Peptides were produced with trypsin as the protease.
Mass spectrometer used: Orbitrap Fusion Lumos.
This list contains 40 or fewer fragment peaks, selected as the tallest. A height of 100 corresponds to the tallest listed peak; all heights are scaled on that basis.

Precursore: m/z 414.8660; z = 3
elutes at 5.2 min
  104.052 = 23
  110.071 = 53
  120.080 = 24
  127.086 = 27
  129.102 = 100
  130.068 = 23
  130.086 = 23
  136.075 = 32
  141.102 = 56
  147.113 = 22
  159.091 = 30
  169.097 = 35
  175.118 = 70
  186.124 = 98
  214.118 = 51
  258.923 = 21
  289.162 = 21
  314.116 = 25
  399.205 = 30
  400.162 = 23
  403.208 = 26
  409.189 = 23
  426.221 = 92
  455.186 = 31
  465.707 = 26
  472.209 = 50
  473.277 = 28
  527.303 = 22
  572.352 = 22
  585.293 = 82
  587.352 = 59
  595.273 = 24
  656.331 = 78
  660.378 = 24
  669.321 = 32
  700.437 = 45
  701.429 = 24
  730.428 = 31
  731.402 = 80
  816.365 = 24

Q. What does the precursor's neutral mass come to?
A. 1241.576 Da, where the mass equals 3 times (m/z − 1.00728).

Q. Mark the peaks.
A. 175.118: y1 +R, 472.209: y3 +C(cam)H, 585.293: y4 +L, 656.331: y5 +A, 816.365: y6 +C(cam), 465.707: y7²⁺ +N, 214.118: b2 +NV, 455.186: y3-NH3, 186.124: a2, 409.189: parent-NH3³⁺, 110.071: Imm-H

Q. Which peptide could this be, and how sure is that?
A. NVVNC(cam)ALC(cam)HR (secure)

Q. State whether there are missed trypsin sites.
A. Zero missed sites.

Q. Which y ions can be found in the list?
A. y1, y3, y4, y5, y6 and y7.

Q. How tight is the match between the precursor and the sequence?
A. Expected m/z 414.8659; deviation +0.3 ppm.

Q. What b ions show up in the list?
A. b2.